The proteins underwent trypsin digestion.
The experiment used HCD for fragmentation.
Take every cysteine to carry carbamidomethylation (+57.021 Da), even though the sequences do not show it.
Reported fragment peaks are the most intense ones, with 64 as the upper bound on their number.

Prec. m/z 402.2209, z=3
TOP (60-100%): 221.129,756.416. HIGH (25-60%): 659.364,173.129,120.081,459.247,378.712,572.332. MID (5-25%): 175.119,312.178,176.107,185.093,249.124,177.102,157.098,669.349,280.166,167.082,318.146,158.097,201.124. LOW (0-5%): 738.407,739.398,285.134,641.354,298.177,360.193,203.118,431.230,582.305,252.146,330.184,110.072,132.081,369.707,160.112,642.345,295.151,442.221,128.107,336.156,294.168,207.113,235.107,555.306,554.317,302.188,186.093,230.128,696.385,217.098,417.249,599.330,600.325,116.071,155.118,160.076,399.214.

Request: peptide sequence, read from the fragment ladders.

Precursor m/z = 402.2209, charge = 3+, neutral mass = 1203.641 Da.

y series, C-terminal residue first, counted from water plus a proton (19.018):
y1 175.119: +156.101 = R
y2 312.178: +137.059 = H
y3 459.247: +147.069 = F
y4 572.332: +113.085 = L/I
y5 659.364: +87.032 = S
y6 756.416: +97.052 = P
From the last y ion up to MH+: 448.23 = a gap, left open

The b-ion series, read from the N-terminus, with a start of 1.007 (one proton):
b2 249.124: +248.117 = tentatively F + T, order unknown
b3 336.156: +87.032 = S

Between the cleavages of b 336.156 and y 756.416, by the precursor mass: 113.08 = L/I

Sequence with mass gaps: <gap 248.117>SLPSLFHR. L stands for leucine or isoleucine, which have the same mass.

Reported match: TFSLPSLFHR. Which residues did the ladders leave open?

The gap of 248.117 is TF, calculated 248.116.
Peptide mass: 1203.640 Da (calculated).

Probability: 99%
Peak annotations: 110.072 [H immonium], 120.081 [F immonium], 157.098 [internal PS-CO], 167.082 [internal PS-H2O], 173.129 [internal SL-CO], 175.119 [y1], 185.093 [internal PS], 186.093 [internal PS iso1], 201.124 [internal SL], 207.113 [internal FS-CO], 217.098 [internal FS-H2O], 221.129 [a2], 230.128 [y3++], 235.107 [internal FS], 249.124 [b2], 280.166 [internal SLP-H2O], 285.134 [internal FH], 294.168 [y2-H2O], 295.151 [y2-NH3], 298.177 [internal SLP], 312.178 [y2], 318.146 [b3-H2O], 330.184 [y5++], 336.156 [b3], 369.707 [y6-H2O++], 378.712 [y6++], 431.230 [b4-H2O], 442.221 [y3-NH3], 459.247 [y3], 554.317 [y4-H2O], 555.306 [y4-NH3], 572.332 [y4], 582.305 [internal PSLFH], 641.354 [y5-H2O], 659.364 [y5], 738.407 [y6-H2O], 756.416 [y6]